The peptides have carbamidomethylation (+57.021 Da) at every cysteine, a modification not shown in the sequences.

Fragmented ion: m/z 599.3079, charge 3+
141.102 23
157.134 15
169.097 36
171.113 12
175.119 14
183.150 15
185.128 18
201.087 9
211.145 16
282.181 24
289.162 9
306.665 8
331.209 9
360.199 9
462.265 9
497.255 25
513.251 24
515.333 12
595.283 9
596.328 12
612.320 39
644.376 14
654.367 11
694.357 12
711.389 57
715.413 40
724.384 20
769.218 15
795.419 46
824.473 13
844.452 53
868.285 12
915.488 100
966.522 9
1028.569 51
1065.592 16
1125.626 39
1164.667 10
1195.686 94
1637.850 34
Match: LAAEQACDLIVVGSHGR [90%]
Mods: only the fixed ones
Calculated mass: 1794.9047 Da
Error: -1.6 ppm
Residues the ladder does not order: L1-A2, A3-L9, G13-G16
Fragment matches: 157.134 = a2; 175.119 = y1; 185.128 = b2; 306.665 = y6^2; 513.251 = y5; 612.320 = y6; 694.357 = y7-NH3; 711.389 = y7; 824.473 = y8

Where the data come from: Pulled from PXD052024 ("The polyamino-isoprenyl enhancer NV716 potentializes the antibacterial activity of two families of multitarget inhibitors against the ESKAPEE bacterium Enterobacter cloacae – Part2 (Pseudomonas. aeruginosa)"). Sample source (organism): Pseudomonas aeruginosa BWHPSA046. Sample details: strain: PAO1; material: total cell lysate; extract: streptavidin enrichment of desthiobiotin-clicked proteins. The enzyme used for digestion was trypsin. The instrument in this experiment was Q Exactive Plus. Charge deconvolution was applied to those fragments whose charge was readable.